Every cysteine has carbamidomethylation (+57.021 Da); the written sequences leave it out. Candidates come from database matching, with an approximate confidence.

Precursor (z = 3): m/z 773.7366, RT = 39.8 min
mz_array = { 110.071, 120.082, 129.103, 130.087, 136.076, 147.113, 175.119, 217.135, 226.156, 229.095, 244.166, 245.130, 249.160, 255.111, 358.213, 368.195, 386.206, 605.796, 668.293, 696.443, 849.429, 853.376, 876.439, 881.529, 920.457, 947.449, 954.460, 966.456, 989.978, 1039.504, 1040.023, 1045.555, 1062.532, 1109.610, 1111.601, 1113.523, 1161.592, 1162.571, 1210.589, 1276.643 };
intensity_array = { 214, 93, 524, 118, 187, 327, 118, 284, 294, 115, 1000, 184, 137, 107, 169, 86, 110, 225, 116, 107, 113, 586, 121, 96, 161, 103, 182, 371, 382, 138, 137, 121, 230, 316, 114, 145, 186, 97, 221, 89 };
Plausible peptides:
  KIGQVAVGGAGGNPFLGQSMSSQ(+0.98)K: favoured, 80%
  something unlisted: outside chance, 20%
Neutral mass: 2318.188 Da
Ions assigned: 120.082 -> imm F; 129.103 -> y1-H2O; 130.087 -> y1-NH3; 147.113 -> y1; 229.095 -> internal GGN; 358.213 -> internal PFL; 386.206 -> internal LGQS; 605.796 -> y11 2+; 668.293 -> y6; 696.443 -> b7; 853.376 -> y8; 881.529 -> b10; 966.456 -> y9; 1039.504 -> y22 2+; 1109.610 -> b13; 1113.523 -> y10; 1210.589 -> y11

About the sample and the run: This sample is of Arabidopsis thaliana origin. The proteins underwent trypsin digestion. The instrument was Orbitrap Exploris 240, and the fragmentation method was HCD.